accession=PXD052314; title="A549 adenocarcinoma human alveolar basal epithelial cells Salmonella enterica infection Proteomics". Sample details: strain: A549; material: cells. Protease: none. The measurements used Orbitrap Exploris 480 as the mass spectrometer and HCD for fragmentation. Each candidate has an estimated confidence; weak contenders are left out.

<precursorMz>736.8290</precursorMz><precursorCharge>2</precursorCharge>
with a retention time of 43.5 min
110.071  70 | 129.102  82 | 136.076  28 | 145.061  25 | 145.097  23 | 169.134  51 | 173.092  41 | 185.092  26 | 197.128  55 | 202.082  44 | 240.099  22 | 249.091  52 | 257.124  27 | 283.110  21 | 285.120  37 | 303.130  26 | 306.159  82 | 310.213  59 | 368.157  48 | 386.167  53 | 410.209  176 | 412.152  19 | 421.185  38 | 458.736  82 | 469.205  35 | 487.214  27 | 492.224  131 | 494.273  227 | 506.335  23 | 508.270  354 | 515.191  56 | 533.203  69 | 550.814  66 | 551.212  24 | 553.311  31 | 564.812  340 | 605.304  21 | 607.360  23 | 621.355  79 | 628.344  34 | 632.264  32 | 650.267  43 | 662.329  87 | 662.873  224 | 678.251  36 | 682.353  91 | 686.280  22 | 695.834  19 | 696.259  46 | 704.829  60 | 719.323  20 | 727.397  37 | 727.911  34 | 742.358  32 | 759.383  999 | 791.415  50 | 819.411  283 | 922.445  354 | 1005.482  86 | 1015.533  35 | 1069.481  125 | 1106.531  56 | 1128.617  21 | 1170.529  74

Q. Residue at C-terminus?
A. Methionine (M).

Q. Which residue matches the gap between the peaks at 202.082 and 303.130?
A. Observed 101.048, residue mass 101.048, matched to threonine (T).

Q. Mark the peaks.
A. [(306.159, "y2"), (421.185, "y3"), (492.224, "y4"), (605.304, "y5"), (662.329, "y6"), (759.383, "y7"), (922.445, "y8"), (1069.481, "y9"), (1170.529, "y10"), (145.061, "b2"), (202.082, "b3"), (303.130, "b4"), (551.212, "b6"), (742.358, "y7-NH3"), (1005.482, "y9-CH4SO"), (1106.531, "y10-CH4SO"), (285.120, "b4-H2O"), (386.167, "b5-H2O"), (487.214, "b6-CH4SO"), (533.203, "b6-H2O"), (696.259, "b7-H2O"), (704.829, "precursor-CH4SO^2"), (249.091, "TM[Oxidation] internal"), (412.152, "TM[Oxidation]Y internal"), (136.076, "imm. Y")]

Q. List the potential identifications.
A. {"SGGTTM[Oxidation]YPGIADRM": "very strong"}

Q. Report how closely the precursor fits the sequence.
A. Theoretical m/z 736.8291; mass error -0.1 ppm.

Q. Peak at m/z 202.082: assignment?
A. The signal at m/z 202.082 is annotated b3: the first 3 residues (SGG), charge 1+.

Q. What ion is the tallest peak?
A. That peak, m/z 759.383, is y7: the last 7 residues (PGIADRM), charge 1+.